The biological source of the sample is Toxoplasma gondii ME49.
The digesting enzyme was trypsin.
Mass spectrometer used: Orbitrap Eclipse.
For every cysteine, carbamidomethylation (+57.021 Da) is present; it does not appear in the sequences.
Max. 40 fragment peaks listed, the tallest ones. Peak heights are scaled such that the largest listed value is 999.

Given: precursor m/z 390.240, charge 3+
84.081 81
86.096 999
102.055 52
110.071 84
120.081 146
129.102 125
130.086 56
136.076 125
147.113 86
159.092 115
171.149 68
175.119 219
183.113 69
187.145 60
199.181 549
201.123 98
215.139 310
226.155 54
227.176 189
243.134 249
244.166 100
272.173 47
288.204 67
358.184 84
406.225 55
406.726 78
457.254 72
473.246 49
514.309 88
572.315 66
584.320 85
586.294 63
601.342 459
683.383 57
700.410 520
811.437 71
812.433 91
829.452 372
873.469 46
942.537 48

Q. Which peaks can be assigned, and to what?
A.
| m/z | ion |
|---|---|
| 147.11 | y1 |
| 244.17 | y2 |
| 514.31 | y4 |
| 601.34 | y5 |
| 700.41 | y6 |
| 829.45 | y7 |
| 942.54 | y8 |
| 227.18 | b2 |
| 129.10 | y1-H2O |
| 130.09 | y1-NH3 |
| 226.16 | y2-H2O |
| 584.32 | y5-NH3 |
| 683.38 | y6-NH3 |
| 811.44 | y7-H2O |
| 812.43 | y7-NH3 |
| 406.23 | y7-H2O²⁺ |
| 199.18 | a2 |
| 215.14 | internal LE-CO |
| 243.13 | internal LE |
| 358.18 | internal SNR |
| 457.25 | internal VSNR |
| 84.08 | imm K-NH3 |
| 86.10 | imm L/I |
| 102.06 | imm E |

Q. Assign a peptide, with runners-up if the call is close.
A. ILLEVSNRPK - 99%

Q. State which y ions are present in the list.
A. y1, y2, y4, y5, y6, y7 and y8.